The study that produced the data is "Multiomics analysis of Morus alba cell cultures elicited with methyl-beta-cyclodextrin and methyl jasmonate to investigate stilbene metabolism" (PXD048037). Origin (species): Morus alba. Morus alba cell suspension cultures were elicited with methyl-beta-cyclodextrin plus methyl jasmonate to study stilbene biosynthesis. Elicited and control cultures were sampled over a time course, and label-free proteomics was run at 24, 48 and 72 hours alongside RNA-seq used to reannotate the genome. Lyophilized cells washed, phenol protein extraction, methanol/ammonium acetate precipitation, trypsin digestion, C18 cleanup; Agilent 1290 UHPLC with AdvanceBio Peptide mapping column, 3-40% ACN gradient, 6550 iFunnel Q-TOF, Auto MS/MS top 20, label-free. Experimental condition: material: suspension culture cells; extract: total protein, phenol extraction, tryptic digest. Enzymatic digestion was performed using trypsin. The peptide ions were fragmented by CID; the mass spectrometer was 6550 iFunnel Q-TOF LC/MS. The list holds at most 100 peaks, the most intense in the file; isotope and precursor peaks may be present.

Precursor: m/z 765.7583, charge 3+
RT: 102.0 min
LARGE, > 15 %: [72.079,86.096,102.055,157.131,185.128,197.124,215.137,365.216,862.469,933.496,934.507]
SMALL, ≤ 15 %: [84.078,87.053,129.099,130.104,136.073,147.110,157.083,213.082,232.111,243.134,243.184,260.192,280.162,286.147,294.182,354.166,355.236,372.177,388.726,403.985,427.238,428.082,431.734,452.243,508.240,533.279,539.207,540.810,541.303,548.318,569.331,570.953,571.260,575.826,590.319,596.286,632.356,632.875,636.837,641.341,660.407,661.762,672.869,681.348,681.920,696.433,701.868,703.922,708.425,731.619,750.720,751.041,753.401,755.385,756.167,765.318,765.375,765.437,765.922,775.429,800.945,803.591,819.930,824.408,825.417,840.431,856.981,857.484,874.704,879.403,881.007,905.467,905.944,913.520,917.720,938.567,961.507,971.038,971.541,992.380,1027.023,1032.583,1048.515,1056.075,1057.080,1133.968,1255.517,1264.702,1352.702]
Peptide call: ALGLDLLNNPDLVATDPVVAFK [0.90]
Mods: none
Theoretical neutral mass: 2294.2522 Da
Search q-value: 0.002
Neutral mass: 2294.253 Da
Order taken from the database: A1-L2, G3-L4, N8-T15, P17-V19, F21-K22
What each peak is: 294.182 = y2+; 365.216 = y3+; 660.407 = y6+; 775.429 = y7+; 856.981 = y16++; 913.520 = y17++; 971.038 = y18++; 1056.075 = y20++; 185.128 = b2+; 355.236 = b4+; 696.433 = b7+; 452.243 = b5-H2O+; 157.131 = a2+; 72.079 = immonium V; 86.096 = immonium L/I; 857.484 = y16++ isotope; 971.541 = y18++ isotope